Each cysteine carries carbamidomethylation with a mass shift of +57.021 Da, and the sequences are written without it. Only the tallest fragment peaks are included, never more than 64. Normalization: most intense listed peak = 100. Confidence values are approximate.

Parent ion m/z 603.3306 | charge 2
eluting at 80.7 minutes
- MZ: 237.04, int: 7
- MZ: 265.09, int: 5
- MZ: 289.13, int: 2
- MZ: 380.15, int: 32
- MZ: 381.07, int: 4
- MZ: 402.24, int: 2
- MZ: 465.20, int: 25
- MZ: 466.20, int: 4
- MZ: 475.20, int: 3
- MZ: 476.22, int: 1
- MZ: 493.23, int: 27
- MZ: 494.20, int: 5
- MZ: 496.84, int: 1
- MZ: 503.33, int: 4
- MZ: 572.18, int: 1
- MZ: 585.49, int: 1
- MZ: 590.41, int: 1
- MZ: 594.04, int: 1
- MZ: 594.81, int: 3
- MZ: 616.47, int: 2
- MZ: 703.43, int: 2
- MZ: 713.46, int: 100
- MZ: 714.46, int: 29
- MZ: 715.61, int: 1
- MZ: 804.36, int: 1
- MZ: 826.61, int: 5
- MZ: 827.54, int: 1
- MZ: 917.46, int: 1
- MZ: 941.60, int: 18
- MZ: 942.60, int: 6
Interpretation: TYDIPITINR - near certain, 99%
Monoisotopic mass: 1204.6452 Da | Precursor mass error: +1.2 ppm | Share of listed intensity explained: 93% | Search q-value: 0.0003 | Source protein: Glutamate-1-semialdehyde 2,1-aminomutase (hemL, A0A7W0C131) | Position in protein: 344-353 | Protein's organism: Thermaerobacillus caldiproteolyticus | Observed mass: 1204.647 Da | Residues the ladder does not order: T1-Y2, P5-I6, I8-R10
Fragment matches: 237.04 a_2+ | 265.09 b_2+ | 380.15 b_3+ | 381.07 b_3+ isotope | 402.24 y_3+ | 465.20 a_4+ | 475.20 b_4-H2O+ | 476.22 b_4-H2O+ isotope | 493.23 b_4+ | 494.20 b_4+ isotope | 503.33 y_4+ | 703.43 b_6+ | 713.46 y_6+ | 714.46 y_6+ isotope | 826.61 y_7+ | 827.54 y_7+ isotope | 941.60 y_8+ | 942.60 y_8+ isotope

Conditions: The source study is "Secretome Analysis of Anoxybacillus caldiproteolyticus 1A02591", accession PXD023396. The biological material was derived from Thermaerobacillus caldiproteolyticus. Enzyme: trypsin. Tandem mass spectra were obtained on LTQ Orbitrap Elite by means of CID fragmentation. The fragment scans are low resolution (about ±0.5 m/z).